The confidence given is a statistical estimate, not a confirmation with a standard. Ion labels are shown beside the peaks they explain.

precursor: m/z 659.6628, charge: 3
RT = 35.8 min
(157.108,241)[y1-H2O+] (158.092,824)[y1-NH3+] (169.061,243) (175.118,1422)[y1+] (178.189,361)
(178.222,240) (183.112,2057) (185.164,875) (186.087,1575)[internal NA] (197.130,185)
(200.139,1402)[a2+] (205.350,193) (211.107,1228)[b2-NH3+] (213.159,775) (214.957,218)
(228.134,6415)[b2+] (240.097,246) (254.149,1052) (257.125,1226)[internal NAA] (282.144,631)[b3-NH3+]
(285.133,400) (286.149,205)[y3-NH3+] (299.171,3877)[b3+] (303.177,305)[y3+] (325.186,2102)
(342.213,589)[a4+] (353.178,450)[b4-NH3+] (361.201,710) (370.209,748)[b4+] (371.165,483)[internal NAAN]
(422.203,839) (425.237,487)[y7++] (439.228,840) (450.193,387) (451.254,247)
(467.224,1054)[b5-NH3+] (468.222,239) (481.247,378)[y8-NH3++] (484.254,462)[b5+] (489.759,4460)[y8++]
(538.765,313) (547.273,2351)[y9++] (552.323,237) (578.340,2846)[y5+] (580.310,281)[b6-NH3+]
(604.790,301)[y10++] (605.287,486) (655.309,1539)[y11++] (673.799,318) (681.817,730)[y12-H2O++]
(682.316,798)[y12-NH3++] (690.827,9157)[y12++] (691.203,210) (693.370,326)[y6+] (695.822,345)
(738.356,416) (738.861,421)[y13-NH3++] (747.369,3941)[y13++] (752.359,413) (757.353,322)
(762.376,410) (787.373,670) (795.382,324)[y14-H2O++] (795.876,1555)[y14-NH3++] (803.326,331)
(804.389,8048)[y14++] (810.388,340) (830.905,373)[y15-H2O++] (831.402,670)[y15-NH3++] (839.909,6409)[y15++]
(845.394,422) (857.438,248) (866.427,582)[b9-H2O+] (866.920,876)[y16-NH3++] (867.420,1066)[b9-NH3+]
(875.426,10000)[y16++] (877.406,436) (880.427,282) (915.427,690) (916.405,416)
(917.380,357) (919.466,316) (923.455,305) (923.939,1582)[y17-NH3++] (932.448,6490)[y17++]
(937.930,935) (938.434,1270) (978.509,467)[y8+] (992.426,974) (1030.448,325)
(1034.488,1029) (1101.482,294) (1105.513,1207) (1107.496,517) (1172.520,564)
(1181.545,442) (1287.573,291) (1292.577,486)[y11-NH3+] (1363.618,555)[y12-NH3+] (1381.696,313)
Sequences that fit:
#1 INAANIATDDERDKFAGR (99%)
PTMs: none
Elemental formula: C82H133N27O30
Theoretical neutral mass: 1975.9712 Da
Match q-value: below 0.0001
Source protein: Sodium/potassium-transporting ATPase subunit beta-2 (ATP1B2, P14415)
Residues: 263-280
Observed mass: 1975.967 Da
Order not shown by the fragments: K14-F15, A16-G17

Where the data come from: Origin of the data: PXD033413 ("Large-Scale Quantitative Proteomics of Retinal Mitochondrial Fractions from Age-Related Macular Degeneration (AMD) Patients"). Sampled organism(s): Homo sapiens. Recorded for this sample: material: retinal pigment epithelium, organelle-enriched fraction; clinical group: early AMD (Minnesota Grading System stage 2). Digestion was done with trypsin. Run on Orbitrap Fusion Lumos.